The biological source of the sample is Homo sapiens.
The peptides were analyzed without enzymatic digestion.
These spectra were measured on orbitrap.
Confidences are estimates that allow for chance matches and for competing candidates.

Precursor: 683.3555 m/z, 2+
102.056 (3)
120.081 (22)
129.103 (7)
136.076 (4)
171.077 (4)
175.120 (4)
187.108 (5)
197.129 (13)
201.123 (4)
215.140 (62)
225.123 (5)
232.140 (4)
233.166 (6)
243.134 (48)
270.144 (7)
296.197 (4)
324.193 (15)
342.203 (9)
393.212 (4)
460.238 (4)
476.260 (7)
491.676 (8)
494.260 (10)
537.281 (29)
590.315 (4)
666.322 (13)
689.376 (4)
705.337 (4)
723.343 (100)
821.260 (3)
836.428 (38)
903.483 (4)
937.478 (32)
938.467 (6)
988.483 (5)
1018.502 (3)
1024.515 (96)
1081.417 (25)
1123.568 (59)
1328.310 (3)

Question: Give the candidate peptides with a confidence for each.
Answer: EIVSTLGEGTFGR [confident, 99%]

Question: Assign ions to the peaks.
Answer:
| m/z | ion |
|---|---|
| 102.056 | a1 |
| 120.081 | F immonium |
| 175.120 | y1 |
| 187.108 | internal-VS |
| 215.140 | a2 |
| 225.123 | b2-H2O |
| 232.140 | y2 |
| 243.134 | b2 |
| 324.193 | b3-H2O |
| 342.203 | b3 |
| 460.238 | y9-H2O++ |
| 537.281 | y5 |
| 666.322 | y6 |
| 705.337 | y7-H2O |
| 723.343 | y7 |
| 836.428 | y8 |
| 937.478 | y9 |
| 1024.515 | y10 |
| 1123.568 | y11 |

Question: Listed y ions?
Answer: y1, y2, y5, y6, y7, y8, y9, y10 and y11.

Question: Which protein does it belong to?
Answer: Dual specificity protein kinase CLK2 (CLK2, P49760), residues 164 to 176.

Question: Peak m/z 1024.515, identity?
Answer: mz=1024.515; ion=y10; description=the last 10 residues (STLGEGTFGR), charge 1+